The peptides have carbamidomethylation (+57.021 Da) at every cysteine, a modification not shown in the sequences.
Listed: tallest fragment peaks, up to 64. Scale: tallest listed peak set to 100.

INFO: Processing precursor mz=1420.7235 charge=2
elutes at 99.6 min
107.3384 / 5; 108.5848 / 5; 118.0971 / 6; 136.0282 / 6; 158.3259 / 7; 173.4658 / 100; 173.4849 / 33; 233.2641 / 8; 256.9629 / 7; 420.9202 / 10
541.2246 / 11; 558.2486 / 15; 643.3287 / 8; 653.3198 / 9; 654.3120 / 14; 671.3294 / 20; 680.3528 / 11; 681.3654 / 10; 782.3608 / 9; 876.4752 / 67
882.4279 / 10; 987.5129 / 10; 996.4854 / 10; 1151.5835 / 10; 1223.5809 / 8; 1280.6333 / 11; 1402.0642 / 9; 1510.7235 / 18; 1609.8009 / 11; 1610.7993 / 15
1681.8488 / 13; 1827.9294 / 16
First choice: LSENNIQTIFAVTEEFQPVYQELK (prob. 90%)
Modified residues: none; Chemical formula: C129H198N30O42; Monoisotopic mass: 2839.4280 Da; Mass error: +1.6 ppm; Share of listed intensity explained: 53%; Cleavages seen: 9 of 23; Taxon: Labeo rohita
Explained peaks: y5 (680.35), y7 (876.48), y9 (1151.58), y10 (1280.63), y12 (1510.72), y13 (1609.80), y15 (1827.93), b5 (558.25), b6 (671.33), y8-NH3 (987.51), b5-NH3 (541.22), b6-H2O (653.32), b6-NH3 (654.31), b7-NH3 (782.36), b8-H2O (882.43), b9-NH3 (996.49), y13 M+1 (1610.80)

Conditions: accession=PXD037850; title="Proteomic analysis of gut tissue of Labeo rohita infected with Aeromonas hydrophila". In terms of species, the sample is from Labeo rohita. The sample: material: intestine tissue; treatment: vehicle (PBS injection); time: 48 hours post infection. Proteins were subjected to digestion with trypsin. Instrument and fragmentation method: Orbitrap Fusion, HCD.